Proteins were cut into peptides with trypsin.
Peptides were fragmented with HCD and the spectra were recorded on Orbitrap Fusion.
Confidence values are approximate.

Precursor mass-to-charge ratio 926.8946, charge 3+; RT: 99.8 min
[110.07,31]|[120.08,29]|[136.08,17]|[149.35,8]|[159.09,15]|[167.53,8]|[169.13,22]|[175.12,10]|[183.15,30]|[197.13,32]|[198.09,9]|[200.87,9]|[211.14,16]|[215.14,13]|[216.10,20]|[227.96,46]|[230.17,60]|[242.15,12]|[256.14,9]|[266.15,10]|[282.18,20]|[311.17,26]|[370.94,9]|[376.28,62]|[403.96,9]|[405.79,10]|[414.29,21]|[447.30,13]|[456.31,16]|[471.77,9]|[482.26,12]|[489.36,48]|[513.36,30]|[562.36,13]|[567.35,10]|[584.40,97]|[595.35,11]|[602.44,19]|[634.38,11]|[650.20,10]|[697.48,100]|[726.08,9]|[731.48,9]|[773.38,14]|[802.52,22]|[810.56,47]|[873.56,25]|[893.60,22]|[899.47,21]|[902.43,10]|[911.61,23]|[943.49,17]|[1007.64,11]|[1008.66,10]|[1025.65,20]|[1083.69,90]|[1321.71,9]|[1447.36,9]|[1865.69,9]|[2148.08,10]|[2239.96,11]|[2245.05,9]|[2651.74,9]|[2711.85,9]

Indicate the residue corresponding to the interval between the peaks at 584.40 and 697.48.
The residue mass of leucine or isoleucine (L/I) is 113.08, which matches the gap of 113.08.

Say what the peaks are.
169.13: int PV-CO, 183.15: int PI-CO, 197.13: int PV, 198.09: int TN-H2O, 211.14: int PI, 215.14: int IT, 216.10: int TN, 230.17: whole tag, 282.18: int PIA, 311.17: int NPV, 376.28: y1, 414.29: b2, 482.26: int PIAAE, 489.36: y2, 513.36: b3, 584.40: b4, 595.35: int PIAAEI, 602.44: y3, 697.48: b5, 731.48: y4, 802.52: y5, 810.56: b6, 873.56: y6, 893.60: b7-H2O, 911.61: b7, 1007.64: b8-H2O, 1025.65: b8, 1083.69: y8

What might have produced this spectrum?
(tmt)-ALVAIITNPVNTC(cam)VPIAAEILK(tmt) (prob. 0.99)

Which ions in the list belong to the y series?
y1, y2, y3, y4, y5, y6 and y8.

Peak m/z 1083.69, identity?
For m/z 1083.69, the assignment is y8: the last 8 residues (PIAAEILK), charge 1+.